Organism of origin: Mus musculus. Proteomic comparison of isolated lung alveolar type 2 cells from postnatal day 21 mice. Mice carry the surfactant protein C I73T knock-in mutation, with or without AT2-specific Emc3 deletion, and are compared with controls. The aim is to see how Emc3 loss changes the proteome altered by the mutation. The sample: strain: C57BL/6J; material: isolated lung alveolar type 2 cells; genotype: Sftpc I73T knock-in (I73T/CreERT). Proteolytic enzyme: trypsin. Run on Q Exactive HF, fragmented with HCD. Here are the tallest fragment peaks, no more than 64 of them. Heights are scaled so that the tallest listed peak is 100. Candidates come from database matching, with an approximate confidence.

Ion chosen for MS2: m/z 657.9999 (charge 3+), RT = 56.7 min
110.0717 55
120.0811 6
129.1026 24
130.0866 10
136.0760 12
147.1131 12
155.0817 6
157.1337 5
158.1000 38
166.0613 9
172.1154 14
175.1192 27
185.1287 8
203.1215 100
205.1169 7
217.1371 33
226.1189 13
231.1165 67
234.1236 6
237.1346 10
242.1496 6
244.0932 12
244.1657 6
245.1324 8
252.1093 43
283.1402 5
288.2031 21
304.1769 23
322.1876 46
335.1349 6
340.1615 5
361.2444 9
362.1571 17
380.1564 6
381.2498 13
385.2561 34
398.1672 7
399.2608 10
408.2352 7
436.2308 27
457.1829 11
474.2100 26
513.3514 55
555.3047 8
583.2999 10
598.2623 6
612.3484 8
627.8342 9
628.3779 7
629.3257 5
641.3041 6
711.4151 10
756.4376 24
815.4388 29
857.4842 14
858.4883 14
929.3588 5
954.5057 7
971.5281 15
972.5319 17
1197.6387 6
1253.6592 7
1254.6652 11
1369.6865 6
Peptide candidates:
- MVMIQDGPQNTGADKPLR isolated at M+1 [0.85]
- other [0.15]
Modifications: none
Elemental formula: C82H139N25O27S2
Bonds covered: 11 of 17
Ions assigned:
203.1215 → a2
231.1165 → b2
513.3514 → y4
385.2561 → y3
175.1192 → y1
756.4376 → y7
288.2031 → y2
972.5319 → y9 iso1
362.1571 → b3
971.5281 → y9
858.4883 → y8 iso1
857.4842 → y8
244.0932 → internal GAD
1254.6652 → y12 iso1
398.1672 → internal QDGP
628.3779 → y5
1253.6592 → y12
954.5057 → y9-NH3
340.1615 → internal PQN
283.1402 → internal GPQ